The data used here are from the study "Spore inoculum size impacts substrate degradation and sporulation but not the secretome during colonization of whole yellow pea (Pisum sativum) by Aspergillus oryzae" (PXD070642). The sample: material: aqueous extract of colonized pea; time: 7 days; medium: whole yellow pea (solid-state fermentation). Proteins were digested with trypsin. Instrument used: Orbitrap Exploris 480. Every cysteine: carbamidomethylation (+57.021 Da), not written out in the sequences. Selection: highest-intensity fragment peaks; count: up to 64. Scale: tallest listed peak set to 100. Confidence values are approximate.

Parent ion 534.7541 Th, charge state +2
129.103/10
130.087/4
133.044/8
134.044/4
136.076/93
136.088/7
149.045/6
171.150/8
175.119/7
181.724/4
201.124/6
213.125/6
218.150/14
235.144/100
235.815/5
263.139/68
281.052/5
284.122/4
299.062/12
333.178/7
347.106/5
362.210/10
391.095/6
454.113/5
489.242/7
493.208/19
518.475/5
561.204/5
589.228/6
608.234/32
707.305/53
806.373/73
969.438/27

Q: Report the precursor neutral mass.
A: Multiplying (m/z − 1.00728) by 2 gives a neutral mass of 1067.494 Da.

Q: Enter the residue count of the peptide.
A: 9 amino acid residues.

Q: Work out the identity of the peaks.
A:
129.103 → y1-18
130.087 → y1-17
133.044 → imm. C(cam)
136.076 → imm. Y
201.124 → y2-17
218.150 → y2
235.144 → a2
263.139 → b2
333.178 → y3
362.210 → b3
391.095 → internal DCD
493.208 → y4
608.234 → y5
707.305 → y6
806.373 → y7
969.438 → y8

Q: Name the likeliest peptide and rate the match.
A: VYVVDCDAK - 0.99